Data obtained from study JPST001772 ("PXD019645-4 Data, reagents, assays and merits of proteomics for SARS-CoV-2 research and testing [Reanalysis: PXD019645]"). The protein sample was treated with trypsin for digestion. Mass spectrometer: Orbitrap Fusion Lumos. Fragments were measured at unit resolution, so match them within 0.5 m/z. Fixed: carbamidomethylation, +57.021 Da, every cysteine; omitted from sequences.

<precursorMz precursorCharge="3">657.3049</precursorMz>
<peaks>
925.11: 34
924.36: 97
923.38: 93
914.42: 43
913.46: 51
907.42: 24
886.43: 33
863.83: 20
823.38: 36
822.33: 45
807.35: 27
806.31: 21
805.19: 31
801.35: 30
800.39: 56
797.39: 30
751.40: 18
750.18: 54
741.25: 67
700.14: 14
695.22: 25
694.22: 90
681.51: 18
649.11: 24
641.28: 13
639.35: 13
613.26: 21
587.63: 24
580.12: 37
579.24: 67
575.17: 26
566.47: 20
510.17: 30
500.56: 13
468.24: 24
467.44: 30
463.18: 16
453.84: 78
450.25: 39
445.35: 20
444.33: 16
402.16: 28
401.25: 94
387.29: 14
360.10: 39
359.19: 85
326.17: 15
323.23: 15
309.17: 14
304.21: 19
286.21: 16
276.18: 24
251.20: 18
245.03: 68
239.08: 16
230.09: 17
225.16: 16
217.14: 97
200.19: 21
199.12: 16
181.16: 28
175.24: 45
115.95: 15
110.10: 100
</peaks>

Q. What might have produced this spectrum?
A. DENIHTSHITQDEFQR, confident

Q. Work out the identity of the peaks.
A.
175.24 → y1+
450.25 → y3+
579.24 → y4+
694.22 → y5+
822.33 → y6+
923.38 → y7+
681.51 → y11++
750.18 → y12++
863.83 → y14++
245.03 → b2+
359.19 → b3+
797.39 → b7+
110.10 → imm(H)
695.22 → y5+ M+1

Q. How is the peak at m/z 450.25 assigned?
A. m/z 450.25 represents y3+, namely the last 3 residues (FQR), charge 1+.

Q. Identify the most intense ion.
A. At m/z 110.10 the ion is imm(H), which denotes the immonium ion of histidine.

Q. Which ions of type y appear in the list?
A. y1, y3, y4, y5, y6, y7, y11, y12 and y14.